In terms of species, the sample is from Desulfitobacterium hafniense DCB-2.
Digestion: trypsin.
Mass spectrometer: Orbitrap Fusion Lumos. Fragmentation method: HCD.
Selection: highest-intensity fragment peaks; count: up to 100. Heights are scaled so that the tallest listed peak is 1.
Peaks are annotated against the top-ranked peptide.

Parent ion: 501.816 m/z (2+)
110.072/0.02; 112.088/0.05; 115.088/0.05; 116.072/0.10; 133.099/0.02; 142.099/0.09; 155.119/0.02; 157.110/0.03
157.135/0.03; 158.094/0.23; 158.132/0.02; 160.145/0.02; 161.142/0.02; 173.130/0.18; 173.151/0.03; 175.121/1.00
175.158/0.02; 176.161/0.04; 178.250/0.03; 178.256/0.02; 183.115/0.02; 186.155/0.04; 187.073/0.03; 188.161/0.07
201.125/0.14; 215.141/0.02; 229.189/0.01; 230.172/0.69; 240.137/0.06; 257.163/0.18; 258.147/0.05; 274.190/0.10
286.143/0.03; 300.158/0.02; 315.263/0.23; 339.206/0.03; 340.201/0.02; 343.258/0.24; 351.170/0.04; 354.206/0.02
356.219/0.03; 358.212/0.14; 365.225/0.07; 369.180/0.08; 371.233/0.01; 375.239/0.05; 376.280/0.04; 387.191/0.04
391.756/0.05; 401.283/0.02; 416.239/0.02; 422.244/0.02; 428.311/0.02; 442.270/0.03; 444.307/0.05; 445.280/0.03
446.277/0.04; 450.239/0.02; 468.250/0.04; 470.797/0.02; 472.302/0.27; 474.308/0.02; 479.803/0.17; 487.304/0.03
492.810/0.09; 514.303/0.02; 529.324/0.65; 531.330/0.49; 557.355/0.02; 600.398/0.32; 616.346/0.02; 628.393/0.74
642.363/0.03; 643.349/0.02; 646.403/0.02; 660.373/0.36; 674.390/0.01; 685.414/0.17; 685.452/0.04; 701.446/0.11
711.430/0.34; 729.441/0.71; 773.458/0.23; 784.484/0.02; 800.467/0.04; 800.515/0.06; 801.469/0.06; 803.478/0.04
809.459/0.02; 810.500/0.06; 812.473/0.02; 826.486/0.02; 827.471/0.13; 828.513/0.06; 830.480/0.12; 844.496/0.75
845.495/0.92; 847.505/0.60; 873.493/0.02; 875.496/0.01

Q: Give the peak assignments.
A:
m/z 175.12: y_1 +R
m/z 274.19: y_2 +V
m/z 375.24: y_3 +T
m/z 474.31: y_4 +V
m/z 531.33: y_5 +G
m/z 660.37: y_6 +E
m/z 343.26: b_1 +[TMT6plex]-I
m/z 472.30: b_2 +E
m/z 529.32: b_3 +G
m/z 628.39: b_4 +V
m/z 729.44: b_5 +T
m/z 828.51: b_6 +V
m/z 157.11: y_1-H2O
m/z 158.09: y_1-NH3
m/z 257.16: y_2-NH3
m/z 358.21: y_3-NH3
m/z 514.30: y_5-NH3
m/z 642.36: y_6-H2O
m/z 643.35: y_6-NH3
m/z 711.43: b_5-H2O
m/z 810.50: b_6-H2O
m/z 315.26: a_1
m/z 444.31: a_2
m/z 600.40: a_4
m/z 701.45: a_5
m/z 800.52: a_6
m/z 492.81: precursor-H2O(2+)
m/z 173.13: internal VT-CO
m/z 183.12: internal VT-H2O
m/z 187.07: internal EG
m/z 201.13: internal VT
m/z 240.14: internal GVT-H2O
m/z 258.15: internal GVT
m/z 286.14: internal EGV
m/z 387.19: internal EGVT
m/z 112.09: immonium R-NH3
m/z 230.17: whole tag

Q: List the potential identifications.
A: [TMT6plex]-IEGVTVR, 99%

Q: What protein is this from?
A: 2-alkenal reductase (Dhaf_4915, B8G0H3), residues 338 to 344.